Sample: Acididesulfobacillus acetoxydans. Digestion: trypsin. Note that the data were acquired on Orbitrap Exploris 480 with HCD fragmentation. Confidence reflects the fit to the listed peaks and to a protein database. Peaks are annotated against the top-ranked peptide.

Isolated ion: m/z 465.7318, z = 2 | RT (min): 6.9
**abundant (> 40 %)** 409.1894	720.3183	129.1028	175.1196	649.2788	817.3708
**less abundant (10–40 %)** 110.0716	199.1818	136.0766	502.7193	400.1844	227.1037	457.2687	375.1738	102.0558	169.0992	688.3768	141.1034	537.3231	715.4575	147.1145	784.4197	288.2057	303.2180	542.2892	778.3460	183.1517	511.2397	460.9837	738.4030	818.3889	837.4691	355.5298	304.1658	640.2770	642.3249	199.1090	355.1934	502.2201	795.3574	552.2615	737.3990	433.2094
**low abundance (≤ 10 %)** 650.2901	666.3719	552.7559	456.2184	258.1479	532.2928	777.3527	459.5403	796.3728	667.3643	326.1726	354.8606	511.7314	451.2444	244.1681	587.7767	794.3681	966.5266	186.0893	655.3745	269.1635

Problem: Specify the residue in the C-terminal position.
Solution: It is arginine (R).

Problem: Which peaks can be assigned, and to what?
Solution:
y1 +R: 175.1196
y2 +E: 304.1658
y3 +E: 433.2094
y5 +TD: 649.2788
y6 +A: 720.3183
y7 +P: 817.3708
y7²⁺: 409.1894
y7-H2O²⁺: 400.1844
a2: 183.1517
imm(E): 102.0558

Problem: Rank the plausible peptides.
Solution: {"LPATDEER": "firm"}